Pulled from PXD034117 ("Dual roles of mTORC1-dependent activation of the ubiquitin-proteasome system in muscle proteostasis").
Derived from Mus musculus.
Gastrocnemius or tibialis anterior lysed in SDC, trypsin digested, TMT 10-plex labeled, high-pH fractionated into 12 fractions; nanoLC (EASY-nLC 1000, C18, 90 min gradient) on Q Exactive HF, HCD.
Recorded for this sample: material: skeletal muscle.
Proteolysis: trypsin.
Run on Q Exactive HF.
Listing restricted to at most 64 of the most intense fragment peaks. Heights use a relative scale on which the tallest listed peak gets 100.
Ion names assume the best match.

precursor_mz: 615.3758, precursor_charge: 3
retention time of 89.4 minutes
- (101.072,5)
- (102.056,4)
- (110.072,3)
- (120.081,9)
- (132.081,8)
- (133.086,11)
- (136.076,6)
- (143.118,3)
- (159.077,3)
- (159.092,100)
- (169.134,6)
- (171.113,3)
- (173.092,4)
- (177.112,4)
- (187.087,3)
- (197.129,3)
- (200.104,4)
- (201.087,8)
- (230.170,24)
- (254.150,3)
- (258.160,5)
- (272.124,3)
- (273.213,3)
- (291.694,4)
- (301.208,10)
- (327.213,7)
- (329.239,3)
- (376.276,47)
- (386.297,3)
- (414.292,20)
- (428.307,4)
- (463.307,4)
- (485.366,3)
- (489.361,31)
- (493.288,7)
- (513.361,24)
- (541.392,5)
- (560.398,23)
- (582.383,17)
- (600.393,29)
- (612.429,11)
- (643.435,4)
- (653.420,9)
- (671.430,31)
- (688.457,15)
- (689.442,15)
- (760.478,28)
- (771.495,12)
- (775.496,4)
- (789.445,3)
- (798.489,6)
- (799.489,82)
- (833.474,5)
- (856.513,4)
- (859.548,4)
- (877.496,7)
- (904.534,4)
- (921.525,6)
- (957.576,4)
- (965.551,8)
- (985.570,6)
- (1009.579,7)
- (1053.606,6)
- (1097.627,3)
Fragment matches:
- imm. W, 159.092
- b6, 799.489
- y1, 376.276
- y2, 489.361
- b5, 671.430
- b4, 600.393
- y5, 760.478
- b3, 513.361
- tag ion, 230.170
- y3, 560.398
- b2, 414.292
- b4-18, 582.383
- y4, 689.442
- a6, 771.495
- b1, 301.208
- b5-18, 653.420
- AE internal, 201.087
- b7, 985.570
- imm. Q, 101.072
- a7, 957.576
- AE-28 internal, 173.092
- a5, 643.435
- imm. E, 102.056
- y6, 859.548
- AQ internal, 200.104
- VA internal, 171.113
- a3, 485.366
- SA internal, 159.077
- a2, 386.297
- a1, 273.213
- AEA internal, 272.124
- VA-28 internal, 143.118
Call: [TMT6plex]-ALVSAQWVAEALK[TMT6plex]
Probability: 99%
Molecular formula: C80[13C]8H144N18[15N]2O22
Precursor mass error: +4.5 ppm
Matched intensity: 76%
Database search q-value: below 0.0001
Species: Mus musculus
Observed mass: 1843.106 Da
Stretches of unproven order: none